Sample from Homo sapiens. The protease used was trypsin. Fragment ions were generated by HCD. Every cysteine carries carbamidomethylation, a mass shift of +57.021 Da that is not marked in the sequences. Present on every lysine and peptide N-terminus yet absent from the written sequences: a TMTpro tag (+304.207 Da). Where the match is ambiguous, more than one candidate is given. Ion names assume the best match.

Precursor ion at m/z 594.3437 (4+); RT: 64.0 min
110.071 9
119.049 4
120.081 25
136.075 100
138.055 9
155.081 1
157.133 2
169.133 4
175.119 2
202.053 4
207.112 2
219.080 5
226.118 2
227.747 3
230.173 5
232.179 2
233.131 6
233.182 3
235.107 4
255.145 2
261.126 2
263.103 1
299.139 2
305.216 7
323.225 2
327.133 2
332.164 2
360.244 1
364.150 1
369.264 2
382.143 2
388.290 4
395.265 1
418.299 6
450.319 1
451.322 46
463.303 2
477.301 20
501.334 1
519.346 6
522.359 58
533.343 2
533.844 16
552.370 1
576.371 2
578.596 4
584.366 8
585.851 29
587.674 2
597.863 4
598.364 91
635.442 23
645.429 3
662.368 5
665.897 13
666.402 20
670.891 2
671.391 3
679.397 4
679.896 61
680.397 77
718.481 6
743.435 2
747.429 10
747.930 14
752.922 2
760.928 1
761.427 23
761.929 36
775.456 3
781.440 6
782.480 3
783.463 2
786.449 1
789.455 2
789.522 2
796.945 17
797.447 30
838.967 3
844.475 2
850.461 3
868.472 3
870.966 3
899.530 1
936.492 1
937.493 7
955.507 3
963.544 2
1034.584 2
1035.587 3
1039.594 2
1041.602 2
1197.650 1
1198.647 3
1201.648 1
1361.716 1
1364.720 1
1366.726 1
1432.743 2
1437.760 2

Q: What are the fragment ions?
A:
Imm-Y 136.075
int(YA-CO) 207.112
int(AM[+15.9949]) 219.080
int(M[+15.9949]L-CO) 233.131
int(YA) 235.107
int(M[+15.9949]L) 261.126
int(YY-CO) 299.139
tag ion 305.216
int(YY) 327.133
int(AM[+15.9949]L) 332.164
b1(2+) 369.264
int(YAM[+15.9949]) 382.143
y1 451.322
b3(2+) 477.301
y2 522.359
b4(2+) 533.844
b5(2+) 598.364
y3 635.442
b6-H2O(2+) 670.891
b6-H2O(2+) iso1 671.391
b6(2+) 679.896
b6(2+) iso1 680.397
y4-CH4SO 718.481
b7-NH3(2+) 752.922
b7(2+) 761.427
b7(2+) iso1 761.929
y4 782.480
y5-CH4SO 789.522
b8(2+) 796.945
b8(2+) iso1 797.447

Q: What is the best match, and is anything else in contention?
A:
* KSEIEYYAM[+15.9949]LAK, probability 0.99

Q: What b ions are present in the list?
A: b1, b3, b4, b5, b6, b7 and b8.

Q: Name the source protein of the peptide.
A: Large ribosomal subunit protein eL30 (RPL30, P62888), residues 57 to 68.